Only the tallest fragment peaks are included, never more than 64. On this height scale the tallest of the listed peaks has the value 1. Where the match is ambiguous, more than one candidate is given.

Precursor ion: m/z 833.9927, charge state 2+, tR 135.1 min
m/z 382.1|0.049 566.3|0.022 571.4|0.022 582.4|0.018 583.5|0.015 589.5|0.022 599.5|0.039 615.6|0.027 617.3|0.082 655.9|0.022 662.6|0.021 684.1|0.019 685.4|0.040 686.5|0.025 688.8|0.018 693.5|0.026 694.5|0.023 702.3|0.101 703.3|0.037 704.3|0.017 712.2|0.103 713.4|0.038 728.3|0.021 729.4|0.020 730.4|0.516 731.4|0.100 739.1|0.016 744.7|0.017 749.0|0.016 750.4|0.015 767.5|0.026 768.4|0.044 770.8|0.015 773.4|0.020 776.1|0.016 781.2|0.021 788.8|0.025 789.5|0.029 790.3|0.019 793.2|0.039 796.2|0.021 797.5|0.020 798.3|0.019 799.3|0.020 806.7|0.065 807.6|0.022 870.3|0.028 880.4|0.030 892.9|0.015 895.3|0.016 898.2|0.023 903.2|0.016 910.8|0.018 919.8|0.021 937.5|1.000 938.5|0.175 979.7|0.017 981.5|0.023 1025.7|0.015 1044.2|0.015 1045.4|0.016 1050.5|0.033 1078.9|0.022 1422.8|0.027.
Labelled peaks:
571.4 y5
617.3 b5
702.3 a6
730.4 b6
731.4 b6 isotope
937.5 y9
938.5 y9 isotope
1050.5 y10
1422.8 b13
Potential peptides: {"DIFQLLPPTAQVVLL": 0.90}
Modified residues: none
Formula: C80H131N17O21
Calculated mass: 1665.9705 Da
Intensity explained: 60%
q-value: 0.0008
Protein match: ATP-dependent RNA helicase eIF4A (tif1, P47943)
Organism: Schizosaccharomyces pombe
Precursor neutral mass: 1665.971 Da
Peptide ends: one end was not made by the enzyme
Order not fixed by the main ion series: D1-L5, P7-A10, Q11-V13

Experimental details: In terms of species, the sample is from Schizosaccharomyces pombe OY26. The sample was digested using Asp-N. MS/MS on LTQ Orbitrap Elite, fragmentation by CID. The fragment scans are low resolution (about ±0.5 m/z).